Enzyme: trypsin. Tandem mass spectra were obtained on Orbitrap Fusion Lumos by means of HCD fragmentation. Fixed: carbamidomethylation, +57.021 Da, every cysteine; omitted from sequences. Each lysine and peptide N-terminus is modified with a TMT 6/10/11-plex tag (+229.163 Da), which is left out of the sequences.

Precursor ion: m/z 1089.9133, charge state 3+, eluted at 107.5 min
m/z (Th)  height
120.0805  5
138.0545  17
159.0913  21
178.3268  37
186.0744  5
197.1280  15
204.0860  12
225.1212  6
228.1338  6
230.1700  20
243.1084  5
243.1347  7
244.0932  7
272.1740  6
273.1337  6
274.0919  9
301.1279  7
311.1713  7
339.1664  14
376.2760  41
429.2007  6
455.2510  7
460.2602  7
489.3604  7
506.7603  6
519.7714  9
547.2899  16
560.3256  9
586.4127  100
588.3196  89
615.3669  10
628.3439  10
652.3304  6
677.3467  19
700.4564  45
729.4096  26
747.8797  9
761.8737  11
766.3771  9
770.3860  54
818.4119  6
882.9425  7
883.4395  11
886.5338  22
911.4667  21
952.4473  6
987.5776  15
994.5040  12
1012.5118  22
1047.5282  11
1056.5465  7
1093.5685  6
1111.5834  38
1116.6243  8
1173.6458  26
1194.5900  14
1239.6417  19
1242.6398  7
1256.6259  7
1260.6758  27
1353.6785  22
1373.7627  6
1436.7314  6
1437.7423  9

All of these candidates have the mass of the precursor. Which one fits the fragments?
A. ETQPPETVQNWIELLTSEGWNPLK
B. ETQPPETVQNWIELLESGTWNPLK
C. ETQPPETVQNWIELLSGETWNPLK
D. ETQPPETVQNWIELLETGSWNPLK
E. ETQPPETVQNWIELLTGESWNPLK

Pick C, ETQPPETVQNWIELLSGETWNPLK. In terms of matched b and y ions, the counts are 14 for A, 15 for B, 17 for C, 14 for D and 14 for E.

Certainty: near certain
Peaks accounted for: immonium W 159.09; internal-IE-H2O 225.12; internal-VQ 228.13; intact tag 230.17; internal-QN 243.11; internal-IE 243.13; internal-NW-CO 273.13; internal-NW 301.13; y1 376.28; b2 460.26; y2 489.36; a3 560.33; y3 586.41; b3 588.32; internal-PPETVQ 652.33; y4 700.46; y5 886.53; b6 911.47; y6 987.58; b7-H2O 994.50; b7 1012.51; b8-H2O 1093.57; b8 1111.58; y7 1116.62; y8 1173.65; b9 1239.64; y9 1260.68; b10 1353.68; y10 1373.76